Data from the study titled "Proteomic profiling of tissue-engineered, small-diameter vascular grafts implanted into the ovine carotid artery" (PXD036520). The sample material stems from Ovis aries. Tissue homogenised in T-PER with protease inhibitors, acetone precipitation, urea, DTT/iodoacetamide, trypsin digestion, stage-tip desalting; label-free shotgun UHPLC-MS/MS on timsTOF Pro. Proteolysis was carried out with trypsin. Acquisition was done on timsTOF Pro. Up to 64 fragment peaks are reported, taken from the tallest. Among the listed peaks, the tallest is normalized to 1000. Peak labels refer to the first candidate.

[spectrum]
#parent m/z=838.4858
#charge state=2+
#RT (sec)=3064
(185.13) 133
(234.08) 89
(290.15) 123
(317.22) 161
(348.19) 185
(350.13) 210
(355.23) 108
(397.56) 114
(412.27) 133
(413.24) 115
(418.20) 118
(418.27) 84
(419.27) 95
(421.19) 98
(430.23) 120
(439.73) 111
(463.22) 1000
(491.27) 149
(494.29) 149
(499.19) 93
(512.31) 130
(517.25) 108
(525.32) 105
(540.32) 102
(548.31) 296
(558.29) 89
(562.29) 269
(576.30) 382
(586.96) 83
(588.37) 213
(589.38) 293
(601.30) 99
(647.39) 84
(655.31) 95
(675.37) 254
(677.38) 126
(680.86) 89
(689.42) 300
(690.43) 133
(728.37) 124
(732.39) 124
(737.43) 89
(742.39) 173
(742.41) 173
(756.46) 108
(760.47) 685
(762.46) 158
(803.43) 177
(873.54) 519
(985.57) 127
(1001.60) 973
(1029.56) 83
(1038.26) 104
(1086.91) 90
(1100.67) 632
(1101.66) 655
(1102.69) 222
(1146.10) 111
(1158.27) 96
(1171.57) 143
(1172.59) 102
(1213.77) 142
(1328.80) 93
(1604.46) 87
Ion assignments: 317.22 -> y3 +GIK | 418.27 -> y4 +T | 588.37 -> y6 +GL | 689.42 -> y7 +T | 760.47 -> y8 +A | 873.54 -> y9 +L | 1001.60 -> y10 +Q | 1100.67 -> y11 +V | 1213.77 -> y12 +I | 1328.80 -> y13 +D | 185.13 -> b2 +LA | 348.19 -> b3 +Y | 463.22 -> b4 +D | 576.30 -> b5 +I | 675.37 -> b6 +V | 803.43 -> b7 +Q | 737.43 -> y14-H2O(2+) | 558.29 -> b5-H2O | 548.31 -> a5 | 1101.66 -> y11 M+1
Ranked matches:
- LAYDIVQLATGLTGIK (near certain, 99%)
Modifications: none
Molecular formula: C77H130N18O23
Cleavages seen: 11 of 15
Stretches of unproven order: L1-A2, G11-L12, G14-K16